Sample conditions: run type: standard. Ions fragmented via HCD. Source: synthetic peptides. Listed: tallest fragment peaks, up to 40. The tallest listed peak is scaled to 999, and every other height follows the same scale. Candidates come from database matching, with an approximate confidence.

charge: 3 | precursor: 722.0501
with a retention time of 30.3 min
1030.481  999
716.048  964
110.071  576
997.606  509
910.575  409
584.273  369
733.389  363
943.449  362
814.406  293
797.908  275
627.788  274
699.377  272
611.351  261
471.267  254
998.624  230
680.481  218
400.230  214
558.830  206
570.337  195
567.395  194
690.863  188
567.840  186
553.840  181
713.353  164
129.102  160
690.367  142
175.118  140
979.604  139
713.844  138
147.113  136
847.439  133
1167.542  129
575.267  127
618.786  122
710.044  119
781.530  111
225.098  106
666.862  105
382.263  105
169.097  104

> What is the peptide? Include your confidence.
RVVVLLTESHSEDEVAGPAR
Confidence: 99%

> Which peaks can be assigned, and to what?
110.071 H immonium; 169.097 internal-PA; 175.118 y1; 225.098 internal-SH; 382.263 b7-H2O²⁺; 400.230 y4; 471.267 y5; 558.830 b10-H2O²⁺; 567.395 b5; 567.840 b10²⁺; 570.337 y6; 575.267 y11-H2O²⁺; 584.273 y11²⁺; 611.351 b11²⁺; 618.786 y12-H2O²⁺; 627.788 y12²⁺; 666.862 b12-H2O²⁺; 680.481 b6; 699.377 y7; 716.048 precursor-H2O³⁺; 733.389 b13²⁺; 781.530 b7; 797.908 b14²⁺; 814.406 y8; 847.439 b15²⁺; 910.575 b8; 943.449 y9; 997.606 b9; 1030.481 y10; 1167.542 y11